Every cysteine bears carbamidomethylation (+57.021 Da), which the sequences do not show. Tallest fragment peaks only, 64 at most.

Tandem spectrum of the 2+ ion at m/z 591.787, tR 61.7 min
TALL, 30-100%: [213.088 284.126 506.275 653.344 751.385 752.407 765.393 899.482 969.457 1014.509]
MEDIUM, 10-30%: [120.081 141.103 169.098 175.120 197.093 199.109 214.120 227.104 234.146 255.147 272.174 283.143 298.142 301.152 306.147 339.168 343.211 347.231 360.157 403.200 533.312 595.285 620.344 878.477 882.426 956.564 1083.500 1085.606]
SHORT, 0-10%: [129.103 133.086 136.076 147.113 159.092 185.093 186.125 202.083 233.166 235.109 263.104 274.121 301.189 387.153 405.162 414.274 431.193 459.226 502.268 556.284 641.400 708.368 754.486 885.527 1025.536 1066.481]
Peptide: VNSMMSWLSK
Match confidence: 0.99
Mods: none
Formula: C51H83N13O15S2
Share of listed intensity explained: 30%
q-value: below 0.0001
Observed mass: 1181.559 Da
Order not shown by the fragments: none
Peak labels: 969.457 (y8+) | 751.385 (y6+) | 284.126 (b3-NH3+) | 214.120 (b2+) | 620.344 (y5+) | 234.146 (y2+) | 882.426 (y7+) | 1083.500 (y9+) | 197.093 (b2-NH3+) | 347.231 (y3+) | 301.152 (b3+) | 283.143 (b3-H2O+) | 533.312 (y4+) | 129.103 (y1-H2O+) | 147.113 (y1+) | 186.125 (a2+) | 1066.481 (y9-NH3+) | 159.092 (imm. W) | 405.162 (internal MSW) | 387.153 (internal MSW-H2O)
Likely also present: APDFVFYAPR (2+), giving 169.098 (b2+) | 175.120 (y1+) | 272.174 (y2+) | 343.211 (y3+) | 431.193 (b4+) | 506.275 (y4+) | 653.344 (y5+) | 899.482 (y7+) | 1014.509 (y8+)

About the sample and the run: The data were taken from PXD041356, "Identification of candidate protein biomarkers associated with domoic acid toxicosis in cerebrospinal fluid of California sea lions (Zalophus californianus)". This sample is of Zalophus californianus origin. Recorded for this sample: material: cerebrospinal fluid; setting: stranded animals in rehabilitation, collected post-mortem. The protease here was trypsin. The mass spectrometer used for acquisition was Orbitrap Fusion Lumos.